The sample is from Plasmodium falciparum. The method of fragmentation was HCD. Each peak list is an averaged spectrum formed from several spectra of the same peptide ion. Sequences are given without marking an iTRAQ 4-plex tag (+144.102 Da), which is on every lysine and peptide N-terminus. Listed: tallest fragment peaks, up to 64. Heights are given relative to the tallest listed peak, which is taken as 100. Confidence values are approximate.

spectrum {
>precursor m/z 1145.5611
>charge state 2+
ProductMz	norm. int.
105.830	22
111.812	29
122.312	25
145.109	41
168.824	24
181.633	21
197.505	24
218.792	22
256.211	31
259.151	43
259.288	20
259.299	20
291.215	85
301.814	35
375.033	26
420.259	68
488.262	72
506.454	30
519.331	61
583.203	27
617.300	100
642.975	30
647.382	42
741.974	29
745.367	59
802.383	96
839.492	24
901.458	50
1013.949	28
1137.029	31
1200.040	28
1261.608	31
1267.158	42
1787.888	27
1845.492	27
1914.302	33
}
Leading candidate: NTQEQGVQQENNEQVEK [confident, 99%]
Molecular formula: C87[13C]6H152N28[15N]2O37 | Monoisotopic mass: 2289.1077 Da | Matched intensity: 55% | Stretches of unproven order: T2-Q3, Q9-E13
Peak assignments:
y1: 291.215
y2: 420.259
y3: 519.331
y4: 647.382
y9: 1261.608
b1: 259.151
b3: 488.262
b4: 617.300
b5: 745.367
b6: 802.383
b7: 901.458
parent-NH3²⁺: 1137.029
tag ion: 145.109